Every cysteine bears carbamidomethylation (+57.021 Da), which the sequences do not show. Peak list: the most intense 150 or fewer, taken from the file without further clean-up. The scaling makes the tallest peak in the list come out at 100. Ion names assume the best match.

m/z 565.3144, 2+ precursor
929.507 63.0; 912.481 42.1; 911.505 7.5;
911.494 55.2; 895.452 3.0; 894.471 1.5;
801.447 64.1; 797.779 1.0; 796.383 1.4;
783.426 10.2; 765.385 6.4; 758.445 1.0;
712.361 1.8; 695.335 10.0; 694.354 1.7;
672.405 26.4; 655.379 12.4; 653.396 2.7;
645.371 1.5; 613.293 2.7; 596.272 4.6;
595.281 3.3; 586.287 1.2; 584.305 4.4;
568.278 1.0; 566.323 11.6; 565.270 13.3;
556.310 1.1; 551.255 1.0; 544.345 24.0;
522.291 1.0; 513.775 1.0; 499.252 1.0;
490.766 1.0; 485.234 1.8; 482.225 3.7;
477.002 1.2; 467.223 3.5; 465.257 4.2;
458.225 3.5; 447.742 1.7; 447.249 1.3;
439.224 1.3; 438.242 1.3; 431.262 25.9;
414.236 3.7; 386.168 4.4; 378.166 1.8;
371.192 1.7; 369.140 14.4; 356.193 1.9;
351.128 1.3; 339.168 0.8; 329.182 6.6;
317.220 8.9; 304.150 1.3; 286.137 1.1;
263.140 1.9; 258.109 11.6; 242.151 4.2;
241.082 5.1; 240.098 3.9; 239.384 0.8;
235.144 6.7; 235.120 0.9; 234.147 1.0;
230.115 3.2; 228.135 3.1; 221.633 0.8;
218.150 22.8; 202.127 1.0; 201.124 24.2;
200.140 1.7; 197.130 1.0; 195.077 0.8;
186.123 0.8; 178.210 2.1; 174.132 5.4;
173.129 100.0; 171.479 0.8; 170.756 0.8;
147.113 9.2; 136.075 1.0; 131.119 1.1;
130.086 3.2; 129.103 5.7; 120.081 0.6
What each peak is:
* 147.113 = y1+
* 218.150 = y2+
* 317.220 = y3+
* 431.262 = y4+
* 544.345 = y5+
* 672.405 = y6+
* 801.447 = y7+
* 929.507 = y8+
* 465.257 = y8++
* 201.124 = b2+
* 329.182 = b3+
* 458.225 = b4+
* 586.287 = b5+
* 912.481 = b8+
* 129.103 = y1-H2O+
* 130.086 = y1-NH3+
* 200.140 = y2-H2O+
* 414.236 = y4-NH3+
* 655.379 = y6-NH3+
* 911.494 = y8-H2O+
* 568.278 = b5-H2O+
* 796.383 = b7-NH3+
* 894.471 = b8-H2O+
* 895.452 = b8-NH3+
* 173.129 = a2+
* 556.310 = parent-H2O++
* 228.135 = internal LN
* 230.115 = internal QE-CO
* 240.098 = internal QE-H2O
* 242.151 = internal LQ
* 258.109 = internal QE
* 356.193 = internal QLN
* 371.192 = internal LQE
* 386.168 = internal QEQ
* 485.234 = internal EQLN
* 499.252 = internal LQEQ
* 174.132 = a2+ M+1
* 202.127 = b2+ M+1
Candidates, best first:
- SLQEQLNVAK (prob. 99%)
Molecular formula: C48H84N14O17 | Order not shown by the fragments: S1-L2

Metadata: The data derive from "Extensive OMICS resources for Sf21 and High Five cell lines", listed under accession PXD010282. Species in the dataset: Spodoptera frugiperda and Trichoplusia ni. The proteins had been digested by trypsin. These are deconvoluted peaks, so an ion of higher charge, the precursor included, can appear at its 1+ m/z.